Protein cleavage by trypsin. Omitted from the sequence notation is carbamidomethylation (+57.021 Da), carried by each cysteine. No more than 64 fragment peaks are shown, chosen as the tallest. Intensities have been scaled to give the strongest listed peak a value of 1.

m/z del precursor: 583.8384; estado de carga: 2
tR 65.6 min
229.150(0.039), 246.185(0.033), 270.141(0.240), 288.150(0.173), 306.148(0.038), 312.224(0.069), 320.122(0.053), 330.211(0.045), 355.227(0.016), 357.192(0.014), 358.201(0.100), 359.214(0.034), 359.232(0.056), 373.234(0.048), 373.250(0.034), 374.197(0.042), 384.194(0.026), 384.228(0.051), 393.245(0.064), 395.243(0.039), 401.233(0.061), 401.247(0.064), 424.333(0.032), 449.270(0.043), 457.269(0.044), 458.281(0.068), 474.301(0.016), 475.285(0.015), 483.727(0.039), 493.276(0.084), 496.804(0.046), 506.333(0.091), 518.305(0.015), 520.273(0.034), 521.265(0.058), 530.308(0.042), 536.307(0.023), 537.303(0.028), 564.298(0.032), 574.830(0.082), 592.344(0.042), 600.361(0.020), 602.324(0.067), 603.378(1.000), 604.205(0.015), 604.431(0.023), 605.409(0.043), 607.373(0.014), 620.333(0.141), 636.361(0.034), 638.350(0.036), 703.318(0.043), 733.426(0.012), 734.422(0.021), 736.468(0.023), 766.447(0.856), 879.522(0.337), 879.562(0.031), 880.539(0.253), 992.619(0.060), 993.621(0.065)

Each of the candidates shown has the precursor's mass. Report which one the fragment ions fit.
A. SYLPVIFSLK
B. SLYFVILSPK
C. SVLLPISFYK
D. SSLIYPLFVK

Answer: D
Compare the matched b and y ions: 1 for A, 0 for B, 0 for C and 11 for D.

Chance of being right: 99%
Identified fragments:
mz,ion
229.150,y(2)-NH3
246.185,y(2)
270.141,b(3)-H2O
288.150,b(3)
393.245,y(3)
401.233,b(4)
496.804,y(8) 2+
506.333,y(4)
564.298,b(5)
574.830,parent-H2O 2+
603.378,y(5)
766.447,y(6)
879.522,y(7)
992.619,y(8)
993.621,y(8) isotope